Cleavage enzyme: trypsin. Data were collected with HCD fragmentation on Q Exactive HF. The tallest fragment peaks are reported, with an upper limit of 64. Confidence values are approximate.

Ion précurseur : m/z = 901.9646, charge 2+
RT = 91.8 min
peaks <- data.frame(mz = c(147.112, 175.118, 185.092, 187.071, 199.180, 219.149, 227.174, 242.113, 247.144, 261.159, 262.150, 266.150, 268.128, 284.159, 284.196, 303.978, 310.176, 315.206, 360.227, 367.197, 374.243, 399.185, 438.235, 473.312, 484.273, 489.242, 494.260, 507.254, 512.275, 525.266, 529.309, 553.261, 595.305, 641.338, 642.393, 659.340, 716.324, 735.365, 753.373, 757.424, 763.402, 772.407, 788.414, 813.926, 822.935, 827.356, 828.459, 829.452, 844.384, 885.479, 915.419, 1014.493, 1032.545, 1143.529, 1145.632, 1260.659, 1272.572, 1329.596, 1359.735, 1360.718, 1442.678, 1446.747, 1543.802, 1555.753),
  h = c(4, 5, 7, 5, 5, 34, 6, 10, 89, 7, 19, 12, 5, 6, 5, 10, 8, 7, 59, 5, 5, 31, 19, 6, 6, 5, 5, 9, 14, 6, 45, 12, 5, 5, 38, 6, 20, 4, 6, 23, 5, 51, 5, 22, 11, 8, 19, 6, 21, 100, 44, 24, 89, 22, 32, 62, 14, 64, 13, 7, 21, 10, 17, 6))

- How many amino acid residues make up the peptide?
  18 residues.

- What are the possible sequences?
  ASTPSVDLFGADLPAVSR (99%)

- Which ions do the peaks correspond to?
  - 175.118: y1
- 185.092: int(PS)
- 187.071: int(AD)
- 242.113: b3-H2O
- 261.159: int(LF)
- 262.150: y2
- 266.150: int(PSV-H2O)
- 284.159: int(PSV)
- 399.185: int(PSVD)
- 512.275: y5-NH3
- 525.266: b6-H2O
- 529.309: y5
- 642.393: y6
- 659.340: int(PSVDLF)
- 753.373: b8-H2O
- 757.424: y7
- 763.402: y15-H2O 2+
- 772.407: y15 2+
- 813.926: y16-H2O 2+
- 822.935: y16 2+
- 828.459: y8
- 885.479: y9
- 1032.545: y10
- 1143.529: b12-H2O
- 1145.632: y11
- 1260.659: y12
- 1359.735: y13
- 1446.747: y14
- 1543.802: y15

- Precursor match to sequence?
  m/z (calc) = 901.9678; error = -3.5 ppm.

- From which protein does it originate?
  Clathrin coat assembly protein AP180 isoform X1 (snap91a, A0A8N7T6A8), residues 556 to 573.

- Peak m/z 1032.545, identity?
  The signal at m/z 1032.545 corresponds to y10, namely the last 10 residues (FGADLPAVSR), charge 1+.